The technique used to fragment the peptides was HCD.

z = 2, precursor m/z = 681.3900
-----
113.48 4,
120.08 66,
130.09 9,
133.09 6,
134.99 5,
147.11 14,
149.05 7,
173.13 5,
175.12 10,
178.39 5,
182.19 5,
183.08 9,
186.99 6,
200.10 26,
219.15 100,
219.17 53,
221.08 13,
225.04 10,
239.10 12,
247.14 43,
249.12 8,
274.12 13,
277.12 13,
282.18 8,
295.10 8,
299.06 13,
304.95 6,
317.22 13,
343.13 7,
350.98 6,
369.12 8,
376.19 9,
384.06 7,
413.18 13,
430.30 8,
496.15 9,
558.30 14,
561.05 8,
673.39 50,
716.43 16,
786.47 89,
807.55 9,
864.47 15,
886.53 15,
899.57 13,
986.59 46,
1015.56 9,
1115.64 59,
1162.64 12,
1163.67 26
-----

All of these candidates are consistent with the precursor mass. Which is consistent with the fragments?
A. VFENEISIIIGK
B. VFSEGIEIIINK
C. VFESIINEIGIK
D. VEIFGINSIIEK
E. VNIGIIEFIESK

C, namely VFESIINEIGIK.

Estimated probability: 99%
Assignments: 147.11 is y1, 317.22 is y3, 430.30 is y4, 673.39 is y6, 786.47 is y7, 899.57 is y8, 986.59 is y9, 1115.64 is y10, 247.14 is b2, 376.19 is b3, 130.09 is y1-NH3, 558.30 is b5-H2O, 219.15 is a2, 249.12 is internal-FE-CO, 277.12 is internal-FE, 120.08 is F immonium